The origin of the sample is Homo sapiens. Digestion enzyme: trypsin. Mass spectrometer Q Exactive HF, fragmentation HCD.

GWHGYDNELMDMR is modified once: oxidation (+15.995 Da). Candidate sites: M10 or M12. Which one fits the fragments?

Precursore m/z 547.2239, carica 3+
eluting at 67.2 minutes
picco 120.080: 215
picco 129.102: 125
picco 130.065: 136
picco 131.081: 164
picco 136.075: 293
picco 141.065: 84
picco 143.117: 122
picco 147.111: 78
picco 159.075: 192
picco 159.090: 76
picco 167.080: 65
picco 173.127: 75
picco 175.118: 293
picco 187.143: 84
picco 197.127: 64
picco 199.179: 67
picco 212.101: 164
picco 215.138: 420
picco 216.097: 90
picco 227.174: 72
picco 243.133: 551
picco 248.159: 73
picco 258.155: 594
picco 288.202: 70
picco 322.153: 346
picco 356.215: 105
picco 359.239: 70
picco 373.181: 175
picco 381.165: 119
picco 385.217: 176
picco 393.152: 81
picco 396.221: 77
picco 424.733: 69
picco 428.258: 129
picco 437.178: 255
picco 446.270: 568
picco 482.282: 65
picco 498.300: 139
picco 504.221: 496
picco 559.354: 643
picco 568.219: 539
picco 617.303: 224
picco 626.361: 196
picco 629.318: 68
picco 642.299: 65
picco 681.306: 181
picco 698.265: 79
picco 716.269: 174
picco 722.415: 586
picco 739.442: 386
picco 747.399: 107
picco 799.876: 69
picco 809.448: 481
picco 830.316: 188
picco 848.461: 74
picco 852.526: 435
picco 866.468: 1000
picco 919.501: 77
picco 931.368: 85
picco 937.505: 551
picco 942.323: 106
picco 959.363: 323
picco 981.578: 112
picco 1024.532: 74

The modified site is M12, giving GWHGYDNELMDM(ox)R. When tested against y2 at 322.153 and y3 at 437.178, the placement at M12 holds and the placement at M10 does not.

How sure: 99%
Fragment annotation: 258.155 y2-CH4SO, 568.219 y4, 504.221 y4-CH4SO, 322.153 y2, 959.363 b8, 175.118 y1, 136.075 Y immonium, 437.178 y3, 617.303 y5-CH4SO, 830.316 b7, 681.306 y5, 373.181 y3-CH4SO, 716.269 b6, 381.165 b3, 942.323 b8-NH3, 931.368 a8, 698.265 b6-H2O, 159.090 W immonium